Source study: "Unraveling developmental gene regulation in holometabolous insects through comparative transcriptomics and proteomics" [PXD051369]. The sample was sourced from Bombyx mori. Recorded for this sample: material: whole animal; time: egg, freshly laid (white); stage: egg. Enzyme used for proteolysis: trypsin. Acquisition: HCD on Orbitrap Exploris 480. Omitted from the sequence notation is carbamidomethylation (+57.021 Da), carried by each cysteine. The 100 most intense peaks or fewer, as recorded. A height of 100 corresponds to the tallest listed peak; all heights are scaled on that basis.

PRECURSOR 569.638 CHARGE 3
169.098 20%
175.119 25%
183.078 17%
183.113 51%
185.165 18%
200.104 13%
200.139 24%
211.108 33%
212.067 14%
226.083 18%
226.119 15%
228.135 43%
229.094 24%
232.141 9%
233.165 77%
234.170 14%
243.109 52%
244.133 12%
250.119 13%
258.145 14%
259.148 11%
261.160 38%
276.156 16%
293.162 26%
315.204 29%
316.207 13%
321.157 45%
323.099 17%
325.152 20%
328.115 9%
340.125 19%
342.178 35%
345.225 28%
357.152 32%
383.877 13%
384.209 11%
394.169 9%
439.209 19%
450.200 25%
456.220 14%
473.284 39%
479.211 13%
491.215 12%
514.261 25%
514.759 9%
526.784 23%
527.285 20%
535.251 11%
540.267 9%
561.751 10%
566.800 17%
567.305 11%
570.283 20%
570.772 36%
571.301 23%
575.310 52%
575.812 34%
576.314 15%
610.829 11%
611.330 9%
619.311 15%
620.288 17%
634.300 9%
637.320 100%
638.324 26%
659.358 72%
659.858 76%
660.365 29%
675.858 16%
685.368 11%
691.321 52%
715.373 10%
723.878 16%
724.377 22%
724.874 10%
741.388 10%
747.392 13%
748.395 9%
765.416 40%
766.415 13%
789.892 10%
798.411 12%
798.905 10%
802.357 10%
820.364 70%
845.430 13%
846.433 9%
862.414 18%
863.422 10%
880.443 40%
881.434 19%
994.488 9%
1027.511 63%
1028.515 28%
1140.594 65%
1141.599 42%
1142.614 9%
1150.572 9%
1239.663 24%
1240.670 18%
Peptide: IFEPAPPNRPN[+0.9840]GAIGR [fairly high]
Modifications: deamidation on N11 | Formula: C76H119N23O22 | Calculated monoisotopic mass: 1705.8900 Da | Share of listed intensity explained: 32% | Protein match: RNA helicase (101746103, A0A8R2AIF8) | Residues: 337-352
Interpreted peaks:
m/z 637.320: b12-H2O^2
m/z 233.165: a2
m/z 659.858: y13^2 M+1
m/z 659.358: y13^2
m/z 575.310: y11^2
m/z 473.284: y5
m/z 261.160: b2
m/z 575.812: y11^2 M+1
m/z 660.365: y13^2 M+2
m/z 345.225: y3
m/z 175.119: y1
m/z 526.784: y10^2
m/z 724.377: y14^2 M+1
m/z 527.285: y10^2 M+1
m/z 566.800: y11-NH3^2
m/z 723.878: y14^2
m/z 576.314: y11^2 M+2
m/z 234.170: a2 M+1
m/z 610.829: y12^2
m/z 685.368: y7
m/z 567.305: y11-NH3^2 M+1
m/z 724.874: y14^2 M+2
m/z 232.141: y2
m/z 611.330: y12^2 M+1